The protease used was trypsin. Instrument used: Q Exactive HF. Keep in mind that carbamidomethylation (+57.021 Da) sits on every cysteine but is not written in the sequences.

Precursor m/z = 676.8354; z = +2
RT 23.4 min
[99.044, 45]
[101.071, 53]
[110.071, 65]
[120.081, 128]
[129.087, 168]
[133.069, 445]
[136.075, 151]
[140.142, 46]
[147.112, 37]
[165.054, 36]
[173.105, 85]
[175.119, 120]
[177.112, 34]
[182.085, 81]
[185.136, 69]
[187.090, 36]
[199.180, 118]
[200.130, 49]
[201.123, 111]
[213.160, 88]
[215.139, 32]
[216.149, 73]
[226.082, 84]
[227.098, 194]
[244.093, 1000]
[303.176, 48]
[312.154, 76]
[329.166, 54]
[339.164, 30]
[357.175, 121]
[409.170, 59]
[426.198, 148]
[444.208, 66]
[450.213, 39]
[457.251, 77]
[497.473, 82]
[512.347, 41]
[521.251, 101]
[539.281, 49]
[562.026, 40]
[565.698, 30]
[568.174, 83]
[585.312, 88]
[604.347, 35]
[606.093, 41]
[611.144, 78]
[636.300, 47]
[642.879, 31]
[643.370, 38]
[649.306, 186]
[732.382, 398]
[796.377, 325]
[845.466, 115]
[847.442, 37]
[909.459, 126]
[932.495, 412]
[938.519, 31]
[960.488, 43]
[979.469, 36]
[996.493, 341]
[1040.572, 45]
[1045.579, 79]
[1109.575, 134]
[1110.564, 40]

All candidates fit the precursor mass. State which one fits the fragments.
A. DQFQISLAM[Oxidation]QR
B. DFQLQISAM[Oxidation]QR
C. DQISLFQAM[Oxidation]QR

(C)
Matched b and y fragment ions: 6 for A, 4 for B and 12 for C.

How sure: almost certain
Assigned peaks: 244.093 b2; 932.495 y8-CH4SO; 732.382 y6-CH4SO; 996.493 y8; 796.377 y6; 649.306 y5; 426.198 b4-H2O; 1109.575 y9; 120.081 immonium F; 909.459 y7; 357.175 b3; 175.119 y1; 845.466 y7-CH4SO; 201.123 int. IS; 521.251 y4; 585.312 y5-CH4SO; 226.082 b2-H2O; 1045.579 y9-CH4SO; 457.251 y4-CH4SO; 444.208 b4; 101.071 immonium Q; 539.281 b5-H2O; 303.176 y2; 450.213 y3; 979.469 y8-NH3; 339.164 b3-H2O